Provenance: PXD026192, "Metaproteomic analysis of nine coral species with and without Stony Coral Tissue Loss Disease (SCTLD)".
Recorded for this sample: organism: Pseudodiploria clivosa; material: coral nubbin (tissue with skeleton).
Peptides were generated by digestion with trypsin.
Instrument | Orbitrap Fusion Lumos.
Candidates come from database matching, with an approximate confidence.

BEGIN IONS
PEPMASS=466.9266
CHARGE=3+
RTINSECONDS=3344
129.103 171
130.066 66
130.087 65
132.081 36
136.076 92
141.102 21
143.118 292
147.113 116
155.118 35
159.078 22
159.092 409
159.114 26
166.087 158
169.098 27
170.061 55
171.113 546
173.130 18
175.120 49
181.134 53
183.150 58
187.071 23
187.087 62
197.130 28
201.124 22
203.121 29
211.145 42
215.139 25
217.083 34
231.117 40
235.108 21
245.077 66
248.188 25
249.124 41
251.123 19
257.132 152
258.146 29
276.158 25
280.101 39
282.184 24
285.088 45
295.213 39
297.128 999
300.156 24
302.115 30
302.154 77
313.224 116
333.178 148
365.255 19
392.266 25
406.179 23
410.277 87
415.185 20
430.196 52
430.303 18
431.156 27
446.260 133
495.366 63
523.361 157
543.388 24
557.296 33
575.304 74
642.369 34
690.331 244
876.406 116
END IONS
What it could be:
  KLAPIWDELGEK - 0.99
Mods: none | Chemical formula: C65H103N15O19 | Error: +1.8 ppm | Backbone bonds with an ion: 9 of 11 | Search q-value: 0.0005 | Observed mass: 1397.758 Da | Order taken from the database: K1-A3
Peak assignments: 147.113 -> y1 +K | 276.158 -> y2 +E | 333.178 -> y3 +G | 446.260 -> y4 +L | 575.304 -> y5 +E | 690.331 -> y6 +D | 876.406 -> y7 +W | 313.224 -> b3 +KLA | 410.277 -> b4 +P | 523.361 -> b5 +I | 129.103 -> y1-H2O | 130.087 -> y1-NH3 | 258.146 -> y2-H2O | 557.296 -> y5-H2O | 430.196 -> y7-NH3^2+ | 295.213 -> b3-H2O | 392.266 -> b4-H2O | 197.130 -> b4-NH3^2+ | 495.366 -> a5 | 282.184 -> LAP internal | 300.156 -> ELG internal | 415.185 -> DELG internal | 431.156 -> WDE internal | 159.092 -> Imm-W